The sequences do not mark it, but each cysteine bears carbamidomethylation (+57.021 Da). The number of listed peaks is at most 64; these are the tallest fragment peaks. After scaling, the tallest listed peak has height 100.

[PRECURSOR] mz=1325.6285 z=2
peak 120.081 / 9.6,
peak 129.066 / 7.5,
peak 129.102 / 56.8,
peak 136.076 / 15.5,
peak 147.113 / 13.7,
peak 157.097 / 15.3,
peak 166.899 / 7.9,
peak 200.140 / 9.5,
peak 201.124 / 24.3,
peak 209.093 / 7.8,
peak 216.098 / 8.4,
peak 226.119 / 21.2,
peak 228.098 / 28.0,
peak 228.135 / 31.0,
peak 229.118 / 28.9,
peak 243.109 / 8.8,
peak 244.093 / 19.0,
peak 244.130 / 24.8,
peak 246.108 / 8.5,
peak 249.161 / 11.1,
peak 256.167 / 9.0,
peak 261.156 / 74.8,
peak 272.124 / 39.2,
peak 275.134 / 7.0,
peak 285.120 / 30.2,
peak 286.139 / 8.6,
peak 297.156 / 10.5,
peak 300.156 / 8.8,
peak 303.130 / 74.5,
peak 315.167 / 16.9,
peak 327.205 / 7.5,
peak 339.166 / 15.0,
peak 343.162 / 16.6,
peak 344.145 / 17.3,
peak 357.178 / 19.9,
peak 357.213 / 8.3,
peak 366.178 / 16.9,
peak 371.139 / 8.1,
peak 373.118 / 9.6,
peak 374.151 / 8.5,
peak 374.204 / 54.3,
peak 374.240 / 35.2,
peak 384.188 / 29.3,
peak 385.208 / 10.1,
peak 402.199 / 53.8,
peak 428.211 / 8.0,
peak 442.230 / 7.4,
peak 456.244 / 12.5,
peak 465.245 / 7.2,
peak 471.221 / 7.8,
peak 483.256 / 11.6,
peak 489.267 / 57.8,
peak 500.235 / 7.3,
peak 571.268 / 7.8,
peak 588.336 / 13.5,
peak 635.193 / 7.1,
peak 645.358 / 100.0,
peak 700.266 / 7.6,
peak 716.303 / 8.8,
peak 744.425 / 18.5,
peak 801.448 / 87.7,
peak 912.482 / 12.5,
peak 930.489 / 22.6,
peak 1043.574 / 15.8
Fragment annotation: 147.113 = y1 +K | 261.156 = y2 +N | 374.240 = y3 +I | 489.267 = y4 +D | 588.336 = y5 +V | 645.358 = y6 +G | 744.425 = y7 +V | 801.448 = y8 +G | 930.489 = y9 +E | 1043.574 = y10 +L | 246.108 = b3 +SSA | 303.130 = b4 +G | 402.199 = b5 +V | 129.102 = y1-H2O | 244.130 = y2-NH3 | 357.213 = y3-NH3 | 912.482 = y9-H2O | 228.098 = b3-H2O | 285.120 = b4-H2O | 384.188 = b5-H2O | 483.256 = b6-H2O | 275.134 = a4 | 374.204 = a5 | 129.066 = int AG | 157.097 = int GV | 200.140 = int VQ-CO | 201.124 = int VE-CO | 216.098 = int SAG | 228.135 = int VQ | 229.118 = int VE | 243.109 = int QN | 244.093 = int GGE | 256.167 = int GVV | 272.124 = int GVD | 286.139 = int GEV | 300.156 = int LEG | 315.167 = int SAGV | 327.205 = int AGVV | 339.166 = int EVQ-H2O | 343.162 = int DIN | 344.145 = int VED | 357.178 = int EVQ | 374.151 = int QNM | 385.208 = int GVVE | 442.230 = int VDIN | 471.221 = int EVQN
Possible identities:
- SSAGVVEDM(+15.99)GGEVQNMLEGVGVDINK, probability 0.65
- SSAGVVEDMGGEVQNM(+15.99)LEGVGVDINK, probability 0.35
From protein: Synaptonemal complex protein 3 (SYCP3, Q8IZU3)
Position in protein: 58-83
Protein's organism: Homo sapiens
Neutral mass: 2649.242 Da

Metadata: The specimen is from Homo sapiens. Sample conditions: clinical group: histologically normal; time: fetal; material: ovary; extract: basic reversed-phase peptide fractionation; method: basic reversed-phase fractionation, LTQ Orbitrap Velos; fraction: 23. Proteins were subjected to digestion with trypsin. MS2 fragmentation method: HCD.